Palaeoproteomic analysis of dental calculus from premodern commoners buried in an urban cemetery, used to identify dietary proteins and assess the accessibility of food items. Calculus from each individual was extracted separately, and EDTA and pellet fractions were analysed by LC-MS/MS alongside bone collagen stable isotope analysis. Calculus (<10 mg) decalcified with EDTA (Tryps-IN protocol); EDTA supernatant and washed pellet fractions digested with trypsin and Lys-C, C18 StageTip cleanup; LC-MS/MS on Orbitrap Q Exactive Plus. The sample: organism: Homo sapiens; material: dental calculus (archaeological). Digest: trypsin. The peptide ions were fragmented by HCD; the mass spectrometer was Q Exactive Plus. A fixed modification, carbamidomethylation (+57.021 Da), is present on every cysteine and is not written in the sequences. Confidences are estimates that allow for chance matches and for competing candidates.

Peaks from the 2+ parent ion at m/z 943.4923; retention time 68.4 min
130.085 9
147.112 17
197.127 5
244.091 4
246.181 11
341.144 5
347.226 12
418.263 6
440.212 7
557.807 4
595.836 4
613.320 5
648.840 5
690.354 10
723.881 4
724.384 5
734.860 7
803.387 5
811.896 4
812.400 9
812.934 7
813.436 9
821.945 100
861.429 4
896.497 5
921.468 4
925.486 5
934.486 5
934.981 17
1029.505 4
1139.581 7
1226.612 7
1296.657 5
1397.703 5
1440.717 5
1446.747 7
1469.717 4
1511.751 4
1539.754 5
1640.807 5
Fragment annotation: 147.112 -> y1 +K; 246.181 -> y2 +V; 347.226 -> y3 +T; 418.263 -> y4 +A; 1446.747 -> y13; 723.881 -> y13++; 821.945 -> y15++ +PV; 244.091 -> b3 +AGD; 341.144 -> b4 +P; 440.212 -> b5 +V; 1139.581 -> b11; 1226.612 -> b12 +S; 734.860 -> b14++ +NQ; 1539.754 -> b15 +A; 1640.807 -> b16 +T; 130.085 -> y1-NH3; 812.934 -> y15-H2O++; 813.436 -> y15-NH3++; 811.896 -> b16-H2O++; 861.429 -> b17-H2O++; 1511.751 -> a15; 934.486 -> parent-H2O++; 934.981 -> parent-NH3++; 197.127 -> internal PV; 724.384 -> y13++ isotope; 812.400 -> b16-H2O++ isotope
Possible peptides:
* AGDPVGPIRFESNQATVK (99%)
Modifications: none
Calculated monoisotopic mass: 1884.9694 Da
Precursor error: +0.4 ppm
Share of listed intensity explained: 80%
Cleavages seen: 9 of 17
Order taken from the database: A1-D3, G6-E11, N13-Q14